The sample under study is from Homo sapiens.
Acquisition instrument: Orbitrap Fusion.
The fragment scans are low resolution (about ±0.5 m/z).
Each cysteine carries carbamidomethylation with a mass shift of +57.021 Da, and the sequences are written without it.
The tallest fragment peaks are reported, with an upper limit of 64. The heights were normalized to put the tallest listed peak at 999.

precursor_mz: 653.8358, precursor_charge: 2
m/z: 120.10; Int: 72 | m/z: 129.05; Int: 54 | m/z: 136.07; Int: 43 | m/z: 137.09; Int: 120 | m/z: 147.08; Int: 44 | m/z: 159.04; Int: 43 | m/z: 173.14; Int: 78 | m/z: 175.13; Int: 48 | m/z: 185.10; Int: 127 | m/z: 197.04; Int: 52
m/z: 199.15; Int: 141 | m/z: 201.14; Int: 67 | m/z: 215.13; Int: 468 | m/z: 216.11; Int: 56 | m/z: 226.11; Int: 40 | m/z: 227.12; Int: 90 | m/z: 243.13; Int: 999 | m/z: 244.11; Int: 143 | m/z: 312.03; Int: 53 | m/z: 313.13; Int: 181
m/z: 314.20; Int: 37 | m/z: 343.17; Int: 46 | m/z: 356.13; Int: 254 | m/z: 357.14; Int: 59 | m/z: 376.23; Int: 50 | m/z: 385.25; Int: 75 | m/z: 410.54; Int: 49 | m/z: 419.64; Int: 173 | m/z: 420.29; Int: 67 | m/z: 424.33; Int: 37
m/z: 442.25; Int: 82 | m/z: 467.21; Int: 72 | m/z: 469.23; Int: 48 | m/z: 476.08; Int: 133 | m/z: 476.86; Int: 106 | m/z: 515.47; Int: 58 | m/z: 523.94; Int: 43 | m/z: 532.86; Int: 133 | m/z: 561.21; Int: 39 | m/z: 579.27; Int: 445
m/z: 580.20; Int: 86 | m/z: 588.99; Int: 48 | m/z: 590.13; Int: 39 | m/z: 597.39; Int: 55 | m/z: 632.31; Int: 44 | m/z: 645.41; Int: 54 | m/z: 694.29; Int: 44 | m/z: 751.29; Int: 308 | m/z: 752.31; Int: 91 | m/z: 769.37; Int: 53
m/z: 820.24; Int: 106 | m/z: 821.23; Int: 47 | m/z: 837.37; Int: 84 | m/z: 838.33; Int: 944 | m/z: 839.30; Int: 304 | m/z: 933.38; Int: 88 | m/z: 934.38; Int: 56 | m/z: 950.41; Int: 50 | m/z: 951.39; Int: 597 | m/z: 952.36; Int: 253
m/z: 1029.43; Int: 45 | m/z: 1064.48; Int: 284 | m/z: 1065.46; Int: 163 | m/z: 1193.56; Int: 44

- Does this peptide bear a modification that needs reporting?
  Yes, record a heavy SILAC label on R11.

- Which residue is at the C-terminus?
  The residue is arginine (R).

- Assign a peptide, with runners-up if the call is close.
  LEILSGDHEQR[Label:13C(6)15N(4)] [near certain]

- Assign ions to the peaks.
  m/z 185.10: y1
m/z 313.13: y2
m/z 442.25: y3
m/z 579.27: y4
m/z 694.29: y5
m/z 751.29: y6
m/z 376.23: y6++
m/z 838.33: y7
m/z 419.64: y7++
m/z 951.39: y8
m/z 476.08: y8++
m/z 1064.48: y9
m/z 532.86: y9++
m/z 1193.56: y10
m/z 597.39: y10++
m/z 243.13: b2
m/z 356.13: b3
m/z 469.23: b4
m/z 561.21: y4-H2O
m/z 820.24: y7-H2O
m/z 933.38: y8-H2O
m/z 226.11: b2-NH3
m/z 215.13: a2
m/z 837.37: a8
m/z 357.14: b3 13C
m/z 580.20: y4 13C
m/z 752.31: y6 13C
m/z 839.30: y7 13C
m/z 952.36: y8 13C
m/z 1065.46: y9 13C

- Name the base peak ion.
  Ion b2 is the peak at m/z 243.13: the first 2 residues (LE), charge 1+.

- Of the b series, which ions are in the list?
  b2, b3 and b4.

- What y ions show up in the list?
  y1, y2, y3, y4, y5, y6, y7, y8, y9 and y10.

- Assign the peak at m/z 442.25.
  What appears at m/z 442.25 is y3, namely the last 3 residues (EQR), charge 1+.